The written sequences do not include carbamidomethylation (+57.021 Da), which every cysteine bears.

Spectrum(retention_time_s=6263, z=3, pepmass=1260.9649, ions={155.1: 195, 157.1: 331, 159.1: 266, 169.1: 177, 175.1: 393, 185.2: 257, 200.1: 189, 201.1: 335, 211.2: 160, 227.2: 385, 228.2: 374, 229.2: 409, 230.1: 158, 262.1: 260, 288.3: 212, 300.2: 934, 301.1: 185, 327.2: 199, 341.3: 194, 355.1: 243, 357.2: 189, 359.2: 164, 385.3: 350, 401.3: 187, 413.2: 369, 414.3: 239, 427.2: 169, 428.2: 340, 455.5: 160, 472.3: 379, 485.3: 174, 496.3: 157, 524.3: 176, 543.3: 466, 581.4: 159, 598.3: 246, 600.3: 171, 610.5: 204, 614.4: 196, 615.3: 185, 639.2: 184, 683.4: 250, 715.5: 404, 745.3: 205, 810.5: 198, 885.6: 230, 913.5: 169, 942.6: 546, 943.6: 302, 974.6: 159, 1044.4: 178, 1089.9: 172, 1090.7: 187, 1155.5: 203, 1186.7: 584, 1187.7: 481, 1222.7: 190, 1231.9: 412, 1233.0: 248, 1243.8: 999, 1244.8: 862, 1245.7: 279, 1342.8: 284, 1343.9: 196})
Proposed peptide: AIDLQPAGDGHFQGSTVPEWANM(ox)VGPFGGITAAALIR, probability 99%
Precursor error: -0.0 ppm
Explained intensity: 54%
Observed mass: 3779.873 Da
Order taken from the database: A1-I2, Q5-F12, Q13-V17, P18-A21, N22-M23, P26-F27, G29-I30
Marked peaks:
1243.8: y13
300.2: b3
1244.8: y13 isotope
1186.7: y12
942.6: y10
543.3: y5
715.5: y7
175.1: y1
472.3: y4
413.2: b4
385.3: a4
201.1: y3 2+
157.1: y1-H2O or a2
943.6: y10 isotope
1342.8: y14
159.1: imm. W
185.2: b2
885.6: y9
288.3: y2
810.5: y8-H2O
1343.9: y14 isotope
614.4: y6
1222.7: b12
401.3: y3
1044.4: y20 2+
524.3: b5-NH3
1089.9: b21 2+

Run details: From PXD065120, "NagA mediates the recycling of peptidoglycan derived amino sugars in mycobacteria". Sampled organism(s): Mycolicibacterium smegmatis. Recorded for this sample: material: whole cells; medium: Middlebrook 7H9; time: mid-exponential phase (OD600 0.8); genotype: wild type. Peptides were produced with trypsin as the protease. Tandem mass spectra were obtained on Orbitrap Fusion. The fragment scans are low resolution (about ±0.5 m/z).